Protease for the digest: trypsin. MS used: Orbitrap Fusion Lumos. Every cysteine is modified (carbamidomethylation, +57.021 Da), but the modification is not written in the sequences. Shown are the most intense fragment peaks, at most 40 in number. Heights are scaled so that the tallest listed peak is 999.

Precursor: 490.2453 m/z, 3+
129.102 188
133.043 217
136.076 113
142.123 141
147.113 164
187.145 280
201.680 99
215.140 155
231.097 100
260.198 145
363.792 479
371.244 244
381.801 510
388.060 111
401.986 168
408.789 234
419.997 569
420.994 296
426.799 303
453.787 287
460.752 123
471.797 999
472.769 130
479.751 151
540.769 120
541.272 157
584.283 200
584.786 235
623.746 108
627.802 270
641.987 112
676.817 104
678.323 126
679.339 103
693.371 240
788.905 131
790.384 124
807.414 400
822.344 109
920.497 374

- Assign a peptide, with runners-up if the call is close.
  {"LTSSCINFENKR": 0.99}

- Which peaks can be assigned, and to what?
  - y5, 693.37
- y6 +N, 807.41
- y7 +I, 920.50
- y7++, 460.75
- y8++ +C, 540.77
- y9++ +S, 584.28
- y10++ +S, 627.80
- y11++ +T, 678.32
- b2 +LT, 215.14
- y6-NH3, 790.38
- a2, 187.15
- immonium C(cam), 133.04
- y8++ 13C, 541.27
- y9++ 13C, 584.79

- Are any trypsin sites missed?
  The number of missed sites is 1: after K11.

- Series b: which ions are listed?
  b2.

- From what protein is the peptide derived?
  HECT-type E3 ubiquitin transferase (PBANKA_0704500, A0A509AID3), residues 7094 to 7105.

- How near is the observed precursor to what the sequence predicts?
  Calculated m/z 490.2453 implies an error of 0.0 ppm.